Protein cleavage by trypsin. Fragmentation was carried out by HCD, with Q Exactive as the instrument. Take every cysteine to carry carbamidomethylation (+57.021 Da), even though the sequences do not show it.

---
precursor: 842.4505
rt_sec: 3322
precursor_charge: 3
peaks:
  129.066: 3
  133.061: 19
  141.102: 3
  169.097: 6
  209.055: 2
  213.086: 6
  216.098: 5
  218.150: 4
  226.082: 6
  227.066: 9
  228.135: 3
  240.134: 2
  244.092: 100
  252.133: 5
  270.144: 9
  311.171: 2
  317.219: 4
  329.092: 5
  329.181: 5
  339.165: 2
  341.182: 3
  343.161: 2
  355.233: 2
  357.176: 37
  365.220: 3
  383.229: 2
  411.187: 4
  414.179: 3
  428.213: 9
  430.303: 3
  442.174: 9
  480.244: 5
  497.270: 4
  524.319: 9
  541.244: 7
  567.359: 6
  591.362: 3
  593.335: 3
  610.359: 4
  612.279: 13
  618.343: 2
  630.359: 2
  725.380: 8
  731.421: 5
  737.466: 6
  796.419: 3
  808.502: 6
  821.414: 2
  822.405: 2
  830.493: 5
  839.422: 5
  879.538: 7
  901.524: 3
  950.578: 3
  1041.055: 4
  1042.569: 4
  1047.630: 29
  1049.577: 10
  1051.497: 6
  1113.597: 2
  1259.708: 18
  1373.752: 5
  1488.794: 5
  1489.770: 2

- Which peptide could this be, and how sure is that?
  1) DQIAPATLNLDNPDPAAAGLHLVAK (99%)

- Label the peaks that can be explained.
  244.092 b2 | 357.176 b3 | 1047.630 y11 | 1259.708 y13 | 428.213 b4 | 227.066 b2-NH3 | 524.319 y11++ | 270.144 internal PAT | 879.538 y9 | 226.082 b2-H2O | 808.502 y8 | 737.466 y7 | 213.086 internal PD | 169.097 internal AP | 567.359 y5 | 1373.752 y14 | 329.181 a3 | 216.098 a2 | 252.133 internal PAT-H2O | 497.270 internal PATLN | 610.359 internal PATLNL | 411.187 b4-NH3 | 1041.055 y21-NH3++ | 317.219 y3 | 218.150 y2 | 430.303 y4 | 228.135 internal LN | 129.066 internal AG | 341.182 internal APAT | 950.578 y10 | 141.102 internal AP-CO | 630.359 y13++ | 383.229 internal PATL | 339.165 b3-H2O | 343.161 internal NLD | 311.171 internal PAAA | 240.134 internal APA

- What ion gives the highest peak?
  At m/z 244.092 the ion is b2, which denotes the first 2 residues (DQ), charge 1+.

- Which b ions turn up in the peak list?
  b2, b3 and b4.

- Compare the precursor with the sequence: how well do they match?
  Since the calculated m/z is 842.4501, the error works out to +0.4 ppm.